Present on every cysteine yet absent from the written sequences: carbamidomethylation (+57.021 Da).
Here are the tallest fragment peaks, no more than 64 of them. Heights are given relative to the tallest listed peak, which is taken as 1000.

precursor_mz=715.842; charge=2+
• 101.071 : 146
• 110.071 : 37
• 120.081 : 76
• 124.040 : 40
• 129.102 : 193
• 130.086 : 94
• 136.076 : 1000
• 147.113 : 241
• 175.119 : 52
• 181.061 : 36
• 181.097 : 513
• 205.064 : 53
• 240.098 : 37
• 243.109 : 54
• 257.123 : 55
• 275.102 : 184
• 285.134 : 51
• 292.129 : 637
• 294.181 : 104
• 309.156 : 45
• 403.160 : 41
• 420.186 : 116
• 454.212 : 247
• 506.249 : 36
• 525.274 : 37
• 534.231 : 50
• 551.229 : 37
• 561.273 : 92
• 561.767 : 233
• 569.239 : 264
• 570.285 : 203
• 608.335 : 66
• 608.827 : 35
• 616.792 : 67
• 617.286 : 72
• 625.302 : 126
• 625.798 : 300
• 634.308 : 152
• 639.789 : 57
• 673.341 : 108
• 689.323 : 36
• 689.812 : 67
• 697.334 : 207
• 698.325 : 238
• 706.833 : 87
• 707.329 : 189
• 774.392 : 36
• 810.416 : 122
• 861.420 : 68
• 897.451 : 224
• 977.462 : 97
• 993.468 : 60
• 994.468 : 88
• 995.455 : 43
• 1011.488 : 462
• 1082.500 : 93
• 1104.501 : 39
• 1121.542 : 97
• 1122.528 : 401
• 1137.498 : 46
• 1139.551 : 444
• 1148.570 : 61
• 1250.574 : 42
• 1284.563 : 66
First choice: YQQNSLKDCFK
P(correct): 99%
Intensity explained: 78%; Bond coverage: 10 of 10; Source protein: Proto-oncogene vav (VAV1, P15498); Protein positions: 745-755; Precursor neutral mass: 1429.669 Da; Residues whose order the peaks leave open: none
Explained peaks: {"immonium Y": 136.076, "b_2": 292.129, "y_8": 1011.488, "y_9": 1139.551, "y_9-NH3": 1122.528, "y_10-NH3++": 625.798, "y_4": 569.239, "y_3": 454.212, "y_1": 147.113, "y_9-NH3++": 561.767, "y_7": 897.451, "y_5": 697.334, "y_9++": 570.285, "y_1-H2O": 129.102, "p-NH3++": 707.329, "b_2-NH3": 275.102, "y_10++": 634.308, "immonium Q": 101.071, "y_10-H2O++": 625.302, "y_6": 810.416, "b_3": 420.186, "y_2": 294.181, "b_8": 977.462, "y_9-H2O": 1121.542, "y_1-NH3": 130.086, "y_9-H2O++": 561.273, "y_8-NH3": 994.468, "p-H2O++": 706.833, "immonium F": 120.081, "b_10": 1284.563, "internal QQ": 257.123, "internal QN": 243.109, "b_4": 534.231, "b_9": 1137.498, "y_10-NH3": 1250.574, "b_3-NH3": 403.160, "y_4-H2O": 551.229, "y_8++": 506.249}

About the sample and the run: The biological source of the sample is Homo sapiens. This is a methods study that refines preparation of the anti-K-GG (di-glycine remnant) antibody for routine enrichment and quantification of ubiquitination sites. Triple-SILAC Jurkat cells were left untreated or treated with the proteasome inhibitor MG132 or the deubiquitinase inhibitor PR-619, K-GG enriched and fractionated by basic reversed-phase chromatography. Separate runs titrate the protein input amount and the amount of crosslinked antibody. Sample details: extract: K-GG peptide immunoprecipitation; dose: 15 mg protein input. The data were collected using HCD fragmentation.